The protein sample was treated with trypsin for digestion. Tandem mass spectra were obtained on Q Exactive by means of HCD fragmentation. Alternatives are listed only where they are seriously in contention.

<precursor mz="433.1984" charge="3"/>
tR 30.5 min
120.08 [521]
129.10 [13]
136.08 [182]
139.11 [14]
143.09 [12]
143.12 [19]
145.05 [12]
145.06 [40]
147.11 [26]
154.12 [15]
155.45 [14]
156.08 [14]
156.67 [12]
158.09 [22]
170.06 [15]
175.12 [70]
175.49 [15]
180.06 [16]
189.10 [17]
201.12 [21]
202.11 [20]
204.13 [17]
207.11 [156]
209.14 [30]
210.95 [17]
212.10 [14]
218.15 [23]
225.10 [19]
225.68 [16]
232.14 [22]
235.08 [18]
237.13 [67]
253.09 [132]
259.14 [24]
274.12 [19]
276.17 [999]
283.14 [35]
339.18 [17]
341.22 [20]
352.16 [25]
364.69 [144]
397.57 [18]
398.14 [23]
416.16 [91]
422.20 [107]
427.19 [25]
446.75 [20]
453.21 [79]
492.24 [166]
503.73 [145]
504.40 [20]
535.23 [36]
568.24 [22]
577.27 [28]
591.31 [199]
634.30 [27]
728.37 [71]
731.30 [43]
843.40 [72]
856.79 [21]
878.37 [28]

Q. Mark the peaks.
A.
- 175.12: y(1) +R
- 276.17: y(2) +T
- 492.24: y(4) +TD
- 591.31: y(5) +V
- 728.37: y(6) +H
- 364.69: y(6)²⁺
- 843.40: y(7) +D
- 422.20: y(7)²⁺
- 503.73: y(8)²⁺ +Y
- 577.27: y(9)²⁺ +F
- 145.06: b(2) +GS
- 158.09: y(1)-NH3
- 259.14: y(2)-NH3
- 274.12: b(3)-H2O
- 427.19: prec-H2O³⁺
- 201.12: internal-VT
- 209.14: internal-HV-CO
- 225.10: internal-DH-CO
- 237.13: internal-HV
- 253.09: internal-DH
- 352.16: internal-DHV
- 416.16: internal-YDH
- 453.21: internal-DHVT
- 120.08: F immonium
- 136.08: Y immonium

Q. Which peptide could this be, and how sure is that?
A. GSFYDHVTDTR, probability 0.99

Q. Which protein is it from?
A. hydrogenase (acceptor) (THSYN_28230, A0A2K8UFT7), residues 306 to 316.